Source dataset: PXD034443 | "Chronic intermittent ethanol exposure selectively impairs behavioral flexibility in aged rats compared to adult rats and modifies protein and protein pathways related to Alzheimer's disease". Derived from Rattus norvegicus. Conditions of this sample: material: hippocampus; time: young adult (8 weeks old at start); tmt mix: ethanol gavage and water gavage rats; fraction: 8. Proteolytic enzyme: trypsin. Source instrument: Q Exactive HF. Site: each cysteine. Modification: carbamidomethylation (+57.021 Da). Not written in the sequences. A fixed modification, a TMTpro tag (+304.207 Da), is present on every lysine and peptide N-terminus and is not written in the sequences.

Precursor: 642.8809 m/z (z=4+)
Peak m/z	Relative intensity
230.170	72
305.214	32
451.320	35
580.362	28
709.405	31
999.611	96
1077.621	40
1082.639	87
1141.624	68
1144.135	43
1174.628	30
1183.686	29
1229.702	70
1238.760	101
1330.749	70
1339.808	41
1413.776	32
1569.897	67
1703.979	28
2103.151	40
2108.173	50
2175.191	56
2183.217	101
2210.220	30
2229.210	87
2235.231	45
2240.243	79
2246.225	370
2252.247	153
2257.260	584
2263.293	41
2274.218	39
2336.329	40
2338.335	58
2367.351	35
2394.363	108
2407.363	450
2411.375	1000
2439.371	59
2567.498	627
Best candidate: FKDTETPKEEK
Probability correct: 0.90
Close rivals: none
Chemical formula: C91[13C]28H194N18[15N]8O34; Monoisotopic mass: 2567.4953 Da; Precursor mass error: -0.3 ppm; Explained intensity: 13%; Bonds covered: 6 of 10; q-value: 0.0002; Protein: Brevican core protein (Bcan, P55068); Location: 454-464; Protein's organism: Rattus norvegicus; Order not fixed by the main ion series: F1-D3, T4-E5, P7-K8
Peak assignments: 305.214 -> cleaved tag, 451.320 -> y1, 580.362 -> y2, 709.405 -> y3, 999.611 -> b3, 1082.639 -> b4-H2O, 1229.702 -> b5, 1238.760 -> y5, 1330.749 -> b6, 1339.808 -> y6, 1569.897 -> y8